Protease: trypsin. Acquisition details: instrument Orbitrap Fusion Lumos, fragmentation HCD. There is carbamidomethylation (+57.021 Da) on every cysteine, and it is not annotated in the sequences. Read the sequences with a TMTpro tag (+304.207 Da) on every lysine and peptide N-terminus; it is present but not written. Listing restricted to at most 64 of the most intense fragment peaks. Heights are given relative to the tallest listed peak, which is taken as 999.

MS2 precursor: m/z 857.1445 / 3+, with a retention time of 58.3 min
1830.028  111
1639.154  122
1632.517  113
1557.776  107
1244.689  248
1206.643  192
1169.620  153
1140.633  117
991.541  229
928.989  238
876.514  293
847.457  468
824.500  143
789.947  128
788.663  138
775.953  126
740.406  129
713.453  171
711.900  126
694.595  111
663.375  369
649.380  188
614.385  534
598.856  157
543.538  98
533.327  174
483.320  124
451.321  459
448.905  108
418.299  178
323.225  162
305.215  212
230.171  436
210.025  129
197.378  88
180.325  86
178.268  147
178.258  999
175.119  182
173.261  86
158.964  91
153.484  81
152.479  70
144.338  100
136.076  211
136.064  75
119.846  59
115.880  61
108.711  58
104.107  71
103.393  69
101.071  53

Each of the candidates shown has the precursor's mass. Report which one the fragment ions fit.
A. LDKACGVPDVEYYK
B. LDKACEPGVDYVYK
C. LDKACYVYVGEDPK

Answer: B
b and y ions matched in the spectrum: 6 for A, 16 for B and 5 for C.

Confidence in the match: confident
Peak identities: {"451.321": "y1", "614.385": "y2", "713.453": "y3", "876.514": "y4", "991.541": "y5", "1244.689": "y8", "418.299": "b1", "533.327": "b2", "483.320": "b3^2+", "598.856": "b5^2+", "663.375": "b6^2+", "711.900": "b7^2+", "740.406": "b8^2+", "789.947": "b9^2+", "847.457": "b10^2+", "928.989": "b11^2+", "136.076": "immonium Y", "305.215": "whole tag"}